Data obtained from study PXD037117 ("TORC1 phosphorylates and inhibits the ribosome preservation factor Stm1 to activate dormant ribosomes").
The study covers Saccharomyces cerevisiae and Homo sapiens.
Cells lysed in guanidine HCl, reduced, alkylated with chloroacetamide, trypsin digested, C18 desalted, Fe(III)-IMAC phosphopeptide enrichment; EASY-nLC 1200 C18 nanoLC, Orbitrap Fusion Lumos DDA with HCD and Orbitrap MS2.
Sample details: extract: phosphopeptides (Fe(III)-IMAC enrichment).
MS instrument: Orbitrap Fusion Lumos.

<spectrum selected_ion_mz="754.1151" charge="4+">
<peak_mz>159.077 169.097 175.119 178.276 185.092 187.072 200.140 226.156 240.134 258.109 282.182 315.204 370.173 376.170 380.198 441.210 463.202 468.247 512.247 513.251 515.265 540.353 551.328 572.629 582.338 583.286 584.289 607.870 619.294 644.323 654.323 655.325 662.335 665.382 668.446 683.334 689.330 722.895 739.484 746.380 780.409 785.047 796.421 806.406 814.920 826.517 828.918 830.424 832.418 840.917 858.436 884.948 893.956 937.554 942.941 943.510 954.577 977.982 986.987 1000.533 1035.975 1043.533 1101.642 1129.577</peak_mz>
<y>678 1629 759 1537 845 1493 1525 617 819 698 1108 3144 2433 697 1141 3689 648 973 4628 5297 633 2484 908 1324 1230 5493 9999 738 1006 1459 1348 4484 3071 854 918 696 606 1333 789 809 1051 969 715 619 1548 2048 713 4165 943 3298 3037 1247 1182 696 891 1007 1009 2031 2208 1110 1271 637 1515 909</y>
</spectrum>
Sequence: AKSPMFPALGEASS(ph)DDDLFQSAKPKPAK - toss-up, 55%; else AKSPMFPALGEAS(ph)SDDDLFQSAKPKPAK - toss-up, 45%
The fragments leave the site open.
Observed mass: 3012.431 Da
Peak identities (first sequence): 830.424 b_8; 315.204 y_3; 662.335 b_6; 858.436 y_16-H3PO4 2+; 540.353 y_5; 986.987 y_19-H3PO4 2+; 826.517 y_8; 814.920 y_15-H3PO4 2+; 200.140 b_2; 1101.642 y_10; 644.323 b_13 2+; 722.895 y_13 2+; 1035.975 y_19 2+; 893.956 y_17-H3PO4 2+; 380.198 b_7 2+; 1000.533 b_10; 282.182 internal-PAL; 780.409 y_14 2+; 954.577 y_9; 943.510 b_9; 468.247 internal-PALGE; 668.446 y_6; 1129.577 b_11; 551.328 y_10 2+; 942.941 y_17 2+; 665.382 y_12 2+; 739.484 y_7; 607.870 y_11 2+; 258.109 internal-GEA; 376.170 internal-PMF; 937.554 y_9-NH3; 463.202 internal-SPMF; 1043.533 y_20-H3PO4 2+; 515.265 b_5